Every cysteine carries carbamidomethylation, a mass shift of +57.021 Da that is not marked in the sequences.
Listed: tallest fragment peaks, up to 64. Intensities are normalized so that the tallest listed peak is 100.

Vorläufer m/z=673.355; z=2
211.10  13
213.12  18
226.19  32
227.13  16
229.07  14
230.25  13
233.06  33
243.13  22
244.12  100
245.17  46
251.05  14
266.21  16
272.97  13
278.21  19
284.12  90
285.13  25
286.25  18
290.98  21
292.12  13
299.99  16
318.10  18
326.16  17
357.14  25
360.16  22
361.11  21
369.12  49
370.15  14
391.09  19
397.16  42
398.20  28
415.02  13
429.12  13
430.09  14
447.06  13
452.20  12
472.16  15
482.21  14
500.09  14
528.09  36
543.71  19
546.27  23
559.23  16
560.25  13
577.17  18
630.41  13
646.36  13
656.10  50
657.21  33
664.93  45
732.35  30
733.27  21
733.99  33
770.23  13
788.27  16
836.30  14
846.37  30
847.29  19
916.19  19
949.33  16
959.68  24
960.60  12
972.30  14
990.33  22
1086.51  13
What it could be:
- EMGLSK[Butyryl]ASDLPK (90%)
Modifications: butyrylation on K6; Molecular formula: C58H100N14O20S; Monoisotopic mass: 1344.6959 Da; Bonds covered: 7 of 11; Source protein: Oligopeptide-binding protein OppA (oppA, P24141); Location: 379-390; Protein's organism: Bacillus subtilis; Order not shown by the fragments: E1-G3, L4-S5, P11-K12
Fragment annotation:
| m/z | ion |
|---|---|
| 226.19 | y2-18 |
| 233.06 | a2 |
| 243.13 | b2-18 |
| 244.12 | y2 |
| 299.99 | b3-18 |
| 318.10 | b3 |
| 357.14 | y3 |
| 415.02 | y7^2+ |
| 472.16 | y4 |
| 500.09 | b5-18 |
| 559.23 | y5 |
| 630.41 | y6 |

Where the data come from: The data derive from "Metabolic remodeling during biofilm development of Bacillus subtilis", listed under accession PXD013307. The sample was obtained from Bacillus subtilis subsp. subtilis NCIB 3610 = ATCC 6051 = DSM 10. Recorded for this sample: strain: NCIB 3610; material: pellicle biofilm cells; time: 28 h. Digestion of the proteins employed trypsin. Which fragmentation method? HCD. The fragment scans are low resolution (about ±0.5 m/z).